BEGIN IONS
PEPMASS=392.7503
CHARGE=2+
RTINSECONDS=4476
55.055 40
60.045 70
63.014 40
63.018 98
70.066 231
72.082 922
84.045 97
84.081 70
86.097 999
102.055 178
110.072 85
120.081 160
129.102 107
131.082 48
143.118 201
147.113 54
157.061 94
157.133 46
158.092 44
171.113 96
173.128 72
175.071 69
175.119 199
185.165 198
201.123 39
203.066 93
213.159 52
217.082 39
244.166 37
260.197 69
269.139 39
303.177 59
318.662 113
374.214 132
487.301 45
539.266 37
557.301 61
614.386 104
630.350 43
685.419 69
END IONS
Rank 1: VAVTLGPK
Reliability: 0.75
Explained peaks:
* 70.066 = imm P
* 72.082 = imm V
* 84.081 = imm K-NH3
* 86.097 = imm L/I
* 129.102 = y1-H2O
* 143.118 = a2
* 147.113 = y1
* 171.113 = b2
* 173.128 = internal VT-CO
* 201.123 = internal VT
* 244.166 = y2
* 614.386 = y6
* 685.419 = y7

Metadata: Protease: trypsin. Peptides were fragmented with HCD and the spectra were recorded on Q Exactive.